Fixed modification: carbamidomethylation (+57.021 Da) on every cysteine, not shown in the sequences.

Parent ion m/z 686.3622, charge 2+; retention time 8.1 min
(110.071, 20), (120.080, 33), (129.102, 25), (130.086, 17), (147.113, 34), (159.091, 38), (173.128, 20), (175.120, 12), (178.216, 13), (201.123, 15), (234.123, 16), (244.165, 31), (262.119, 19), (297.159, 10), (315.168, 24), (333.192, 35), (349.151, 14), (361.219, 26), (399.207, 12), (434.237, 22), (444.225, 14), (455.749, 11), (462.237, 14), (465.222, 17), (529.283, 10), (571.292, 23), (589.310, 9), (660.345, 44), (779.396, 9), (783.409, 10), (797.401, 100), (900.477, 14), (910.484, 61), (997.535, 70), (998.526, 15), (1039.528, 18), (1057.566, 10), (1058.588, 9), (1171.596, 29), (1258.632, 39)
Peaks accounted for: H immonium 110.071 | F immonium 120.080 | y1-H2O 129.102 | y1-NH3 130.086 | y1 147.113 | W immonium 159.091 | a2 173.128 | b2 201.123 | internal NF-CO 234.123 | internal NF 262.119 | b3-H2O 297.159 | b3 315.168 | y2 333.192 | internal SNF 349.151 | y6(2+) 399.207 | a4 434.237 | b4-H2O 444.225 | y7(2+) 455.749 | b4 462.237 | internal HAQQ 465.222 | y8(2+) 529.283 | y4 589.310 | y5 660.345 | b7 783.409 | y6 797.401 | y7 910.484 | b9 1039.528 | y8 1057.566 | y9 1171.596 | y10 1258.632
Interpretation: LSNFLHAQQWK
Confidence: very high
Error: +0.2 ppm
Intensity explained: 77%
Cleavages seen: 9 of 10
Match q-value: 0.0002
Measured neutral mass: 1370.710 Da

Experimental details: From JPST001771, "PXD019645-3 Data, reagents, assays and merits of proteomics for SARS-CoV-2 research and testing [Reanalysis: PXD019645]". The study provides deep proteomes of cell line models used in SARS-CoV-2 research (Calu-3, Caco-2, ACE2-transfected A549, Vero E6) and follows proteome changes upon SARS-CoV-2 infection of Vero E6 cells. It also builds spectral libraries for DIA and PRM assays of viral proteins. Digested with trypsin. Instrument for these spectra: Orbitrap Fusion Lumos.